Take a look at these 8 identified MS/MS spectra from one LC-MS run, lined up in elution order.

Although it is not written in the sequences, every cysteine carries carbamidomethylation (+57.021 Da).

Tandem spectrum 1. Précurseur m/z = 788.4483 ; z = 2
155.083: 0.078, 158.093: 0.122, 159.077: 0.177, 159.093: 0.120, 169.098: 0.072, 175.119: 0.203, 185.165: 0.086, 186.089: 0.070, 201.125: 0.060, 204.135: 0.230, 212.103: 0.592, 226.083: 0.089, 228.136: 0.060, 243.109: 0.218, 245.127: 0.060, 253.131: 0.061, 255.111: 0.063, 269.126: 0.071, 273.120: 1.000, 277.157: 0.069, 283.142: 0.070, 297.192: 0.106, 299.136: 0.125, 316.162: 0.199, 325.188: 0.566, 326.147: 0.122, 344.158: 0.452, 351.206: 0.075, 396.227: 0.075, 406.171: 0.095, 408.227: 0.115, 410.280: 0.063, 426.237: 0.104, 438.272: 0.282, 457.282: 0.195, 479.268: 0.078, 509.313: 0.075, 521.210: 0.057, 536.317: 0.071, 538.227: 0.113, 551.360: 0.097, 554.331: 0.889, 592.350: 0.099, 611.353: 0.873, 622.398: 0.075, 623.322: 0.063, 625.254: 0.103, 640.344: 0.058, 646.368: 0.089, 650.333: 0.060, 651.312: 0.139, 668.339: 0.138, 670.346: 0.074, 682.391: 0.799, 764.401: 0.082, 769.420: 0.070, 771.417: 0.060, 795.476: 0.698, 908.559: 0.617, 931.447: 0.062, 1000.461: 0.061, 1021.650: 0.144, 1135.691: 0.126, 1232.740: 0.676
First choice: TGNAPNIIIAGPPGVGK 99%
Modifications: none | Stretches of unproven order: T1-G2, P13-V15, G16-K17
Identified fragments:
* 155.08 = int GP
* 158.09 = int NA-CO
* 159.08 = b2
* 169.10 = int AP
* 186.09 = int NA
* 204.14 = y2
* 212.10 = int PN
* 228.14 = int NI
* 243.11 = int GNA
* 245.13 = a3
* 255.11 = b3-H2O
* 273.12 = b3
* 283.14 = int NAP
* 316.16 = a4
* 325.19 = int PNI
* 326.15 = b4-H2O
* 344.16 = b4
* 351.21 = int PPGV
* 396.23 = int APNI
* 408.23 = int PPGVG
* 438.27 = int PNII
* 457.28 = y5
* 538.23 = b6-NH3
* 551.36 = int PNIII
* 554.33 = y6
* 611.35 = y7
* 622.40 = int PNIIIA
* 640.34 = a7
* 650.33 = b7-H2O
* 651.31 = b7-NH3
* 668.34 = b7
* 682.39 = y8
* 764.40 = b8-NH3
* 795.48 = y9
* 908.56 = y10
* 1021.65 = y11
* 1135.69 = y12
* 1232.74 = y13

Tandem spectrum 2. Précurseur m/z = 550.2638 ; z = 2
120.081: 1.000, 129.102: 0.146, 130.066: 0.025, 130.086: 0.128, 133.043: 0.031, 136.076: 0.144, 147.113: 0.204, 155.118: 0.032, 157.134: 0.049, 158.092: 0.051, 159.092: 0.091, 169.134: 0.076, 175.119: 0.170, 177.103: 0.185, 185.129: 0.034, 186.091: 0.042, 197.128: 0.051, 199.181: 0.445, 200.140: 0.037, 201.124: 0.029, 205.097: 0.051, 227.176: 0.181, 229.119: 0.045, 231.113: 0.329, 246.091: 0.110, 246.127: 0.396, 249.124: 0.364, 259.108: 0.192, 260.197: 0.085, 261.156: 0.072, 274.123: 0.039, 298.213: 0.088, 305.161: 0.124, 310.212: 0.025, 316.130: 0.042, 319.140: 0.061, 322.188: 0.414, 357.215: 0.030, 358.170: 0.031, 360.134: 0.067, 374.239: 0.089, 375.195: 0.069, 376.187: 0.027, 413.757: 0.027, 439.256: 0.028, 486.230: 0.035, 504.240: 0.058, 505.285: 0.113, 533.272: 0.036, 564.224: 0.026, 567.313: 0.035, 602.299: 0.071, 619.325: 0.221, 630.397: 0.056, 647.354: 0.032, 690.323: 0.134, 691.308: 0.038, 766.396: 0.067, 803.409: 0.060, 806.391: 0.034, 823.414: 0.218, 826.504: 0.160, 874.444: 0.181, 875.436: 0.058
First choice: EFGFNMNIK 99%
Modifications: none | Stretches of unproven order: E1-F2
Identified fragments:
* 120.08 = imm F
* 129.10 = y1-H2O
* 130.09 = y1-NH3
* 147.11 = y1
* 249.12 = a2
* 259.11 = b2-H2O
* 260.20 = y2
* 316.13 = b3-H2O
* 319.14 = int GFN
* 357.22 = y3-NH3
* 360.13 = int NMN
* 374.24 = y3
* 505.29 = y4
* 602.30 = y5-NH3
* 619.33 = y5
* 766.40 = y6
* 806.39 = y7-NH3
* 823.41 = y7
Looks chimeric with: LIALWENNK [z=2] - b2 227.18, y2 261.16, b3 298.21, y4 504.24, y5 690.32, y6 803.41, y7 874.44

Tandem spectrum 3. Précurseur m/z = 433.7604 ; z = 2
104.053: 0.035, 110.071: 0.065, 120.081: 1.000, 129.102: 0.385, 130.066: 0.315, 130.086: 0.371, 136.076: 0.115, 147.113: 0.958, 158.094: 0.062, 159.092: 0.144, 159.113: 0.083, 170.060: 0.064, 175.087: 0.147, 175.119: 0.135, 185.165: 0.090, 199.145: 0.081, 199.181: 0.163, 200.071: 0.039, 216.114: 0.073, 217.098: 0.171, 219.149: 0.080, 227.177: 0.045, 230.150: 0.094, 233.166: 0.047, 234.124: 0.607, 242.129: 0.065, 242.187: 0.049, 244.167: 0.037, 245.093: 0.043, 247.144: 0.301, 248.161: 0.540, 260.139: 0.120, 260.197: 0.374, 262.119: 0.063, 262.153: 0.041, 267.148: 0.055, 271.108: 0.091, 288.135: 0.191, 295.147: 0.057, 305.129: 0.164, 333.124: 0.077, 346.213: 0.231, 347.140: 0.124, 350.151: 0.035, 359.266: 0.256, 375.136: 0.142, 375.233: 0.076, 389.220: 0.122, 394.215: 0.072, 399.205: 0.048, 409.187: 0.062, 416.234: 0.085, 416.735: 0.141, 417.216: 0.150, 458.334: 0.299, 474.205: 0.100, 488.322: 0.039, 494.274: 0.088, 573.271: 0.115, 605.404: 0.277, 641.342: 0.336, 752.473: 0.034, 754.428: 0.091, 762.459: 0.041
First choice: NFFVVIK 99%
Modifications: none | Stretches of unproven order: none
Identified fragments:
* 120.08 = imm F
* 129.10 = y1-H2O
* 130.09 = y1-NH3
* 147.11 = y1
* 199.15 = int VV
* 219.15 = int FV-CO
* 234.12 = a2
* 242.19 = y2-H2O
* 245.09 = b2-NH3
* 247.14 = int FV
* 260.20 = y2
* 262.12 = b2
* 267.15 = int FF-CO
* 295.15 = int FF
* 346.21 = int FVV
* 359.27 = y3
* 394.22 = int FFV
* 409.19 = b3
* 458.33 = y4
* 605.40 = y5
* 752.47 = y6

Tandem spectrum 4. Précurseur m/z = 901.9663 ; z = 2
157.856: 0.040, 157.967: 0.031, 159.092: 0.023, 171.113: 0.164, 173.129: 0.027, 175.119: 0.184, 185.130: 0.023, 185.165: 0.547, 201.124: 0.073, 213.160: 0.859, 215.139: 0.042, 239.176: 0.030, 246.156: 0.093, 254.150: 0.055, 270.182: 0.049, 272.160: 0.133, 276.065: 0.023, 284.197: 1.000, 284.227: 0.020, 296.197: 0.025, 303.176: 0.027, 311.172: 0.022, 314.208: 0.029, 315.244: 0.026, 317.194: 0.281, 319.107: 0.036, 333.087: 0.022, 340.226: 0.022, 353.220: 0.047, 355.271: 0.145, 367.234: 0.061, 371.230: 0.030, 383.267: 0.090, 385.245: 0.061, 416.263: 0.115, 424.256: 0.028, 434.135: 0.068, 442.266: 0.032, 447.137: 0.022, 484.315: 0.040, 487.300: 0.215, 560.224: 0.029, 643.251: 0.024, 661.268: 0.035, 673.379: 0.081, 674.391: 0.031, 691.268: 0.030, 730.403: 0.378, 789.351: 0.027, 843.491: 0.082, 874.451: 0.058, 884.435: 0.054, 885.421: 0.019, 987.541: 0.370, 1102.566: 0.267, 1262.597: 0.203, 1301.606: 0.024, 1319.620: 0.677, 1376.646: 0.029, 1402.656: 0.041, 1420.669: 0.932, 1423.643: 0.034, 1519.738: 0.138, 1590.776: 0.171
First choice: LVAVTGCDSGLGWAVAAR 99%
Modifications: only the fixed ones | Stretches of unproven order: L1-V2, S9-G10
Identified fragments:
* 159.09 = imm W
* 171.11 = int VA
* 173.13 = int VT-CO
* 175.12 = y1
* 185.17 = a2
* 201.12 = int VT
* 213.16 = b2
* 246.16 = y2
* 254.15 = int AVT-H2O
* 270.18 = int VAV
* 272.16 = int AVT
* 276.07 = int CD
* 284.20 = b3
* 317.19 = y3
* 319.11 = int TGC
* 333.09 = int GCD
* 355.27 = a4
* 371.23 = int VAVT
* 383.27 = b4
* 416.26 = y4
* 434.14 = int TGCD
* 484.32 = b5
* 487.30 = y5
* 673.38 = y6
* 730.40 = y7
* 843.49 = y8
* 885.42 = b9-H2O
* 987.54 = y10
* 1102.57 = y11
* 1262.60 = y12
* 1301.61 = y13-H2O
* 1319.62 = y13
* 1402.66 = y14-H2O
* 1420.67 = y14
* 1519.74 = y15
* 1590.78 = y16

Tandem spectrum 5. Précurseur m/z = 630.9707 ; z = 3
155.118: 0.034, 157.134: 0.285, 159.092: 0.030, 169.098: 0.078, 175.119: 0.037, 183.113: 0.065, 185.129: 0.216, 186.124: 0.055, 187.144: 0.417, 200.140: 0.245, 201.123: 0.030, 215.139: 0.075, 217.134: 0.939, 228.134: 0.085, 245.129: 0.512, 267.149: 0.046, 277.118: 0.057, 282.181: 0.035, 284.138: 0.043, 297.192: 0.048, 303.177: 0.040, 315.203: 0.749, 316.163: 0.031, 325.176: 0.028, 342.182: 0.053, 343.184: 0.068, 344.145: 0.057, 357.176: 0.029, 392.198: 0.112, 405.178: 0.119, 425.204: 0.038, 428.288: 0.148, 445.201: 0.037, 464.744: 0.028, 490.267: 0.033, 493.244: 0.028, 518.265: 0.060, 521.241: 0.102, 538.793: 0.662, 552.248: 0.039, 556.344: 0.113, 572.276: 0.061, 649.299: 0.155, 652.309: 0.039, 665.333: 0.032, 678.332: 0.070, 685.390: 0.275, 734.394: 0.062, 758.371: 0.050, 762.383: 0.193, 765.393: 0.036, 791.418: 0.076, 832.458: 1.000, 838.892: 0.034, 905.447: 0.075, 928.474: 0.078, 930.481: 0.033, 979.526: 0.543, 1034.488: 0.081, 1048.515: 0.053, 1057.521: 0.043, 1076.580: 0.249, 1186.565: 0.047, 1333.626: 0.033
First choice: TLDDIFEEHLQNFNR 90%
Modifications: none | Stretches of unproven order: T1-L2, Q11-N14
Identified fragments:
* 175.12 = y1
* 187.14 = a2
* 215.14 = b2
* 445.20 = b4
* 464.74 = y7 2+
* 678.33 = y5
* 791.42 = y6
* 838.89 = y13 2+
* 928.47 = y7
* 1057.52 = y8
* 1186.57 = y9
* 1333.63 = y10
Looks chimeric with: IAPFFEQLPAK [z=2] - b2 185.13, b3 282.18, y3 315.20, y4 428.29, y5 556.34, y6 685.39, y7 832.46, y8 979.53, y9 1076.58

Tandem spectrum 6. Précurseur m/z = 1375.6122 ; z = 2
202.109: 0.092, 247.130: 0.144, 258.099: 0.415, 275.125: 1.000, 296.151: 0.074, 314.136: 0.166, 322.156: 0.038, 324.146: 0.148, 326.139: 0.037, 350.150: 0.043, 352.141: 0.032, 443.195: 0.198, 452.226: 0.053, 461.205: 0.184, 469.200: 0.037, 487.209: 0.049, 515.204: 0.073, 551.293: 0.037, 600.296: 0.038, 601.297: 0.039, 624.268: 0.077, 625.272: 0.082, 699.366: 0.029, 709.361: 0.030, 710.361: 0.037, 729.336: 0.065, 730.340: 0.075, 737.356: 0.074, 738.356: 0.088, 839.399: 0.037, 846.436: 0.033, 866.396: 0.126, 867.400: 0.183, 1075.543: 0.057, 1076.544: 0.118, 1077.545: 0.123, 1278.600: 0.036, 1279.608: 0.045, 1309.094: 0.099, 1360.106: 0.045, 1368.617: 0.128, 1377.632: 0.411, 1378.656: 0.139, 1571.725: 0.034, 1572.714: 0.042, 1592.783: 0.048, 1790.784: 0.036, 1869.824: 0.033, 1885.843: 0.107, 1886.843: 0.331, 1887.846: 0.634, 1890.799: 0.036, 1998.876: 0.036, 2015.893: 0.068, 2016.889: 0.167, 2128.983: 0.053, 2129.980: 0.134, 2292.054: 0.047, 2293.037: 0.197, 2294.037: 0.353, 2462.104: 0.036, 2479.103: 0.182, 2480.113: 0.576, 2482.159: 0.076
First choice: HHWYLEPSMYESDVMFFVYNR 90%
Modifications: none | Stretches of unproven order: P7-D13, V14-F17, Y19-R21
Identified fragments:
* 247.13 = a2
* 275.13 = b2
* 314.14 = int EPS
* 443.20 = b3-H2O
* 452.23 = y3
* 461.21 = b3
* 487.21 = int HWY
* 551.29 = y4
* 600.30 = int HWYL
* 624.27 = b4
* 709.36 = a5
* 737.36 = b5
* 866.40 = b6
* 1075.54 = y8

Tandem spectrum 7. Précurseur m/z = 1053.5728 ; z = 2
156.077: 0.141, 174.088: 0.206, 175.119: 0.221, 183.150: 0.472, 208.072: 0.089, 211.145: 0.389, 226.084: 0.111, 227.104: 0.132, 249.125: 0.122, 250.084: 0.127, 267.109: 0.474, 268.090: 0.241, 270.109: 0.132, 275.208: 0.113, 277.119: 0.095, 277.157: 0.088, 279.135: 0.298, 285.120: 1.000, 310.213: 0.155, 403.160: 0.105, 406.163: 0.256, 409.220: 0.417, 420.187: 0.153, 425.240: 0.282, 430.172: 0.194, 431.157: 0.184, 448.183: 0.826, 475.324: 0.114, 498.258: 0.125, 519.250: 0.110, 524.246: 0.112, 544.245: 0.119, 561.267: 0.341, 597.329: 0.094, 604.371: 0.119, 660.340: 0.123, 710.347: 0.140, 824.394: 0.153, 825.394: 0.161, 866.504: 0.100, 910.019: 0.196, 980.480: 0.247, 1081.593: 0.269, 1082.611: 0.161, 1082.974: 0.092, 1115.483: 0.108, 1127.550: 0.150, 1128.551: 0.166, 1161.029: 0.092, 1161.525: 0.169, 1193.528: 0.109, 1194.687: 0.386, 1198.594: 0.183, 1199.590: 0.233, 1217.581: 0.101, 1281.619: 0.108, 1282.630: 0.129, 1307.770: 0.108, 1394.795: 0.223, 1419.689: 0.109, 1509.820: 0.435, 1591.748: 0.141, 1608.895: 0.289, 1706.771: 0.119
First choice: GTEPIVDSIINTYVETVKK 99%
Modifications: none | Stretches of unproven order: G1-E3, P4-I5, N11-T12, Y13-V14, T16-V17
Identified fragments:
* 270.11 = b3-H2O
* 275.21 = y2
* 310.21 = int PIV
* 425.24 = int PIVD
* 475.32 = y4
* 498.26 = b5
* 597.33 = b6
* 604.37 = y5
* 866.50 = y7
* 910.02 = y16 2+
* 1081.59 = y9
* 1194.69 = y10
* 1307.77 = y11
* 1394.80 = y12
* 1509.82 = y13
* 1608.90 = y14

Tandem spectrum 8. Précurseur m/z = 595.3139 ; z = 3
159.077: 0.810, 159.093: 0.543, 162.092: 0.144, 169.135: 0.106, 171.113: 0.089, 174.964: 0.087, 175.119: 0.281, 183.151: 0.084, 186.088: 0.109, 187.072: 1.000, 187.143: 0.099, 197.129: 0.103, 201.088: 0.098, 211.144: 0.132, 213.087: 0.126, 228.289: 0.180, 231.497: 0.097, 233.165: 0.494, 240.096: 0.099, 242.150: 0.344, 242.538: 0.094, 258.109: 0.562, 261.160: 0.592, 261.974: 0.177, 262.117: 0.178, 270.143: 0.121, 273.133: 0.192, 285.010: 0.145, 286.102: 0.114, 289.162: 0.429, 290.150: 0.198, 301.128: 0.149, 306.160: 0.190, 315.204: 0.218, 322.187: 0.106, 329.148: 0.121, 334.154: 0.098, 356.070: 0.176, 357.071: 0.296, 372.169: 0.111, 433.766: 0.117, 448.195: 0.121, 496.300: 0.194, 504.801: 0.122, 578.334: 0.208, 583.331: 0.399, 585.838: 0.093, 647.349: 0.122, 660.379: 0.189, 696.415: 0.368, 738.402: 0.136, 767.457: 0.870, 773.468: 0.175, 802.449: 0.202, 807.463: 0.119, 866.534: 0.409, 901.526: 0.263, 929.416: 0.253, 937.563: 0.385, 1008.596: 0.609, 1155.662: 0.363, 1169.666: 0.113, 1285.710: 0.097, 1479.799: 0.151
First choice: DAAANWFAAVALSHALR 99%
Modifications: none | Stretches of unproven order: D1-A2, N5-W6, H14-L16
Identified fragments:
* 159.08 = a2
* 159.09 = imm W
* 171.11 = int AV
* 175.12 = y1
* 186.09 = int AN
* 187.07 = b2
* 240.10 = b3-H2O
* 242.15 = int AAV
* 258.11 = b3
* 273.13 = int NW-CO
* 290.15 = int FAA
* 301.13 = int NW
* 306.16 = int WF-CO
* 322.19 = int HAL
* 329.15 = b4
* 334.15 = int WF
* 372.17 = int ANW
* 433.77 = y8 2+
* 496.30 = y4
* 504.80 = y10 2+
* 578.33 = y11 2+
* 583.33 = y5
* 696.42 = y6
* 767.46 = y7
* 866.53 = y8
* 937.56 = y9
* 1008.60 = y10
* 1155.66 = y11

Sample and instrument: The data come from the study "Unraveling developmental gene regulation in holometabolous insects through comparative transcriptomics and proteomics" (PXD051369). Sample from Bombyx mori. Conditions of this sample: material: whole animal; time: egg, freshly laid (white); stage: egg. Peptides were produced with trypsin as the protease. Instrument: Orbitrap Exploris 480; fragmentation: HCD.